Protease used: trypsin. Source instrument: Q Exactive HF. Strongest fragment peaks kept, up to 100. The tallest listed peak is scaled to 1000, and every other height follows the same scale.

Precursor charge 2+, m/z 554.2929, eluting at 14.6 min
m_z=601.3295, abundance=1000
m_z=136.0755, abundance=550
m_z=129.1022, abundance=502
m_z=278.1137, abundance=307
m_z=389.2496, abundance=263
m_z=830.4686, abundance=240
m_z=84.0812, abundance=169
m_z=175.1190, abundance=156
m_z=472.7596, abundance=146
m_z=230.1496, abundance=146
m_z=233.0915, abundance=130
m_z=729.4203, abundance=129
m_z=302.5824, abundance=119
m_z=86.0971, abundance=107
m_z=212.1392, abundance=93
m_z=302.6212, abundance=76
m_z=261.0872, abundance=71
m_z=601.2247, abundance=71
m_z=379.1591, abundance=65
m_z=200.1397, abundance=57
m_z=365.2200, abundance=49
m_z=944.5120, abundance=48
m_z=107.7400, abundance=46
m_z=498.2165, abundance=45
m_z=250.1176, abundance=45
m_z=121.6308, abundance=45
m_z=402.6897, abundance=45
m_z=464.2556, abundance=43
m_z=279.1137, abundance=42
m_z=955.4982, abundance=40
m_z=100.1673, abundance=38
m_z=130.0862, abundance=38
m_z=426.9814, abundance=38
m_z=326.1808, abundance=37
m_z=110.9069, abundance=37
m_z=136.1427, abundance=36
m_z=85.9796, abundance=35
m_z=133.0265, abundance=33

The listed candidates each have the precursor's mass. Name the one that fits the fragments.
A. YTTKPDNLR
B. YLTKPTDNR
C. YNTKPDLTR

C, peptide YNTKPDLTR. Matched b and y ions stand at 3 for A, 3 for B and 10 for C.

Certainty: 99%
Fragment assignments: 84.0812 [K-NH3 immonium], 86.0971 [L/I immonium], 136.0755 [Y immonium], 175.1190 [y1], 212.1392 [internal TK-H2O], 230.1496 [internal TK], 250.1176 [a2], 261.0872 [b2-NH3], 278.1137 [b2], 365.2200 [y6++], 379.1591 [b3], 389.2496 [y3], 472.7596 [y8++], 601.3295 [y5], 729.4203 [y6], 830.4686 [y7], 944.5120 [y8]